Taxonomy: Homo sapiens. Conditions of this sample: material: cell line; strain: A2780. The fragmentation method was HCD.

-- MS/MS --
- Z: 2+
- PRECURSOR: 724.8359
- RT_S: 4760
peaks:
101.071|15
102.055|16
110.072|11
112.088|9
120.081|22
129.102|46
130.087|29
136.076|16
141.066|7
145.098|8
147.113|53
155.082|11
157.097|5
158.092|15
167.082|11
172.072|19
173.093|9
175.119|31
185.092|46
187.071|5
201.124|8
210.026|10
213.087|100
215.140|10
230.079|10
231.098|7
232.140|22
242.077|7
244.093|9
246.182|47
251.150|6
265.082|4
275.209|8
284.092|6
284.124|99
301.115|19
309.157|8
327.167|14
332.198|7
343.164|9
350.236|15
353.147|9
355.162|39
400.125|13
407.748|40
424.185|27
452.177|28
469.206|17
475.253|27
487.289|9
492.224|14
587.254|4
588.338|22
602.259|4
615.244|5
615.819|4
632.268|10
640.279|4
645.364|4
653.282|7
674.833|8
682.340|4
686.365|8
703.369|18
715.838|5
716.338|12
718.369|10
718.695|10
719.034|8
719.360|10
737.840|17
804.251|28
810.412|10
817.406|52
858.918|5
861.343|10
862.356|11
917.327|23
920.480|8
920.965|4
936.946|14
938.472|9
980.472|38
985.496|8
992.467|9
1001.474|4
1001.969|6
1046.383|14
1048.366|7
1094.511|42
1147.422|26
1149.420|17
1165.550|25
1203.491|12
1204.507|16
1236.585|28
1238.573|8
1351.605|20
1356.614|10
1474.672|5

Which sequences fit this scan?
PDAANYNDINDVK
Estimated confidence: very high

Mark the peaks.
129.102: y_1-H2O; 130.087: y_1-NH3; 136.076: immonium Y; 147.113: y_1; 185.092: a_2; 187.071: DA internal; 213.087: b_2; 230.079: ND internal; 246.182: y_2; 284.124: b_3; 327.167: a_4; 343.164: NDI internal; 355.162: b_4; 452.177: b_5-NH3; 469.206: b_5; 475.253: y_4; 588.338: y_5; 615.244: b_6-NH3; 632.268: b_6; 703.369: y_6; 715.838: prec-H2O++; 817.406: y_7; 861.343: b_8; 980.472: y_8; 1094.511: y_9; 1165.550: y_10; 1203.491: b_11; 1236.585: y_11; 1351.605: y_12

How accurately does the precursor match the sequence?
The calculated m/z equals 724.8362; accordingly, the error equals -0.5 ppm.

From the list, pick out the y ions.
y1, y2, y4, y5, y6, y7, y8, y9, y10, y11 and y12.

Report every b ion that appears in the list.
b2, b3, b4, b5, b6, b8 and b11.

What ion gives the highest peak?
The peak at m/z 213.087 is b_2: the first 2 residues (PD), charge 1+.